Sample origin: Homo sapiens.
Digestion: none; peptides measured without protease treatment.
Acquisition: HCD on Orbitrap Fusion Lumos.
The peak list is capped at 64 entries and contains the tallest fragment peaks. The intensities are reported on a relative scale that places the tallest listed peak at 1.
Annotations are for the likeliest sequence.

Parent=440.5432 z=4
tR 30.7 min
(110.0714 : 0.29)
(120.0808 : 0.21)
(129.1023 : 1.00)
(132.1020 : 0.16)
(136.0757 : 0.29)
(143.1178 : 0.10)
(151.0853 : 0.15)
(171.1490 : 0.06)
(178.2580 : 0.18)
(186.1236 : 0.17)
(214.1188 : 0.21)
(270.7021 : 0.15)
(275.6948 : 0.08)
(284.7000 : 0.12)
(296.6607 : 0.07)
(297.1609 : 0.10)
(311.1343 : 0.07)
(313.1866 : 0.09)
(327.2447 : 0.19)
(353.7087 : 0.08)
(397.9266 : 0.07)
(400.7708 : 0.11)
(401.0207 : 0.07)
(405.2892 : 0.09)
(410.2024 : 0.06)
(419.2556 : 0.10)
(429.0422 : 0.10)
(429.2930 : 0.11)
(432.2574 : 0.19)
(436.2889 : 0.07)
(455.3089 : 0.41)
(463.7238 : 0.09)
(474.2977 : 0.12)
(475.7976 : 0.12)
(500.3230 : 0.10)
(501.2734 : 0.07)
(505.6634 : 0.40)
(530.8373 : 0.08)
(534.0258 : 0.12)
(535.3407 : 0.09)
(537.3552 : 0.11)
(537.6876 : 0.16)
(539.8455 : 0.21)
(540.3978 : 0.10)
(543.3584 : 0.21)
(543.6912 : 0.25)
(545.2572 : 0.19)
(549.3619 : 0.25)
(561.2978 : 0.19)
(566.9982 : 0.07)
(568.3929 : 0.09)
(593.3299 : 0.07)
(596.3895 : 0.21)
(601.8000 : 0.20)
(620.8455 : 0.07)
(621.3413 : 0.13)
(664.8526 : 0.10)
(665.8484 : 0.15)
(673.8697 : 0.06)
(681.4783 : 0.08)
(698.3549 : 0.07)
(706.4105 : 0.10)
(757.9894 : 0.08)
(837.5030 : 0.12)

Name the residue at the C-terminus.
Leucine or isoleucine [L/I].

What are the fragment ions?
110.0714 (immonium H), 132.1020 (y1), 275.6948 (b5-18(2+)), 284.7000 (b5(2+)), 397.9266 (y10(3+)), 405.2892 (b7(2+)), 419.2556 (y7(2+)), 436.2889 (p-17(4+)), 455.3089 (b4), 475.7976 (y8(2+)), 505.6634 (b13(3+)), 539.8455 (y9(2+)), 540.3978 (a5), 543.3584 (b14(3+)), 543.6912 (b14(3+) isotope), 568.3929 (b5), 596.3895 (y10(2+)), 681.4783 (b6), 757.9894 (b13(2+)), 837.5030 (y7)

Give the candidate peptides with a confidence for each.
1) RLGKILKIHRNGKLL, firm